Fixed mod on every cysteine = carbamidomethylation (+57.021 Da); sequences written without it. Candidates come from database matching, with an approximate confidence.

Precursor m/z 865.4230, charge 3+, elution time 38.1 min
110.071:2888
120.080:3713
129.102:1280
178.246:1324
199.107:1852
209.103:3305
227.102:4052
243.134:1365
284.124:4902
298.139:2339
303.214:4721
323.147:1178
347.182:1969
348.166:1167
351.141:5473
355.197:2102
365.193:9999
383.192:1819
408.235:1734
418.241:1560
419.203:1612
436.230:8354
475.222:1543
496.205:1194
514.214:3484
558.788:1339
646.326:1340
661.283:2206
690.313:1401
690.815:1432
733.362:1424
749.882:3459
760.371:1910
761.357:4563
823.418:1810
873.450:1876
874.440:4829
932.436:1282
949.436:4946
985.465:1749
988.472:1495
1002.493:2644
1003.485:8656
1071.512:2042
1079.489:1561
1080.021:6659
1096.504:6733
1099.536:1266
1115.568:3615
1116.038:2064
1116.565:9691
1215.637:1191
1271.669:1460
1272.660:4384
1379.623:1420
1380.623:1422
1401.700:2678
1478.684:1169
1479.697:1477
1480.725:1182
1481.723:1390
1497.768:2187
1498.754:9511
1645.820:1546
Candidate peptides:
1. LNHAPEATDFPEGVIELN(+0.98)NNDRK [75%]
2. LNHAPEATDFPEGVIELNNN(+0.98)DRK [20%]
Fragment matches (first sequence): 110.07 is immonium H, 120.08 is immonium F, 129.10 is y1-H2O, 199.11 is internal PE-CO, 209.10 is internal HA, 227.10 is internal PE, 243.13 is internal IE, 284.12 is internal PEG, 298.14 is internal APE, 303.21 is y2, 323.15 is internal NHA, 347.18 is b3-H2O, 348.17 is b3-NH3, 365.19 is b3, 383.19 is internal PEGV, 408.24 is a4, 418.24 is y3, 419.20 is b4-NH3, 436.23 is b4, 475.22 is b9 2+, 514.21 is internal PEATD, 558.79 is y9 2+, 646.33 is y5, 661.28 is internal PEATDF, 690.31 is b13 2+, 690.82 is b13 2+ M+1, 733.36 is b7, 749.88 is y13 2+, 761.36 is y6, 823.42 is y14 2+, 874.44 is y7, 949.44 is b9, 985.47 is y8-H2O, 1003.49 is y8, 1071.51 is y19-NH3 2+, 1079.49 is b10-NH3, 1080.02 is y19 2+, 1096.50 is b10, 1099.54 is y9-NH3, 1116.57 is y9, 1215.64 is y10, 1272.66 is y11, 1379.62 is b13, 1380.62 is b13 M+1, 1401.70 is y12, 1478.68 is b14, 1479.70 is b14 M+1, 1480.73 is y13-H2O, 1481.72 is y13-NH3, 1498.75 is y13, 1645.82 is y14

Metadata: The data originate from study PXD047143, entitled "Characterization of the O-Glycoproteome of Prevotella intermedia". Sampled organism(s): Prevotella intermedia ATCC 25611 = DSM 20706. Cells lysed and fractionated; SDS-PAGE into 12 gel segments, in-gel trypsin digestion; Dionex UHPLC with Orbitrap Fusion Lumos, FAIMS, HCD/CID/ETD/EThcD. Sample details: strain: ATCC 25611. Protease for the digest: trypsin. Which instrument? Orbitrap Fusion Lumos.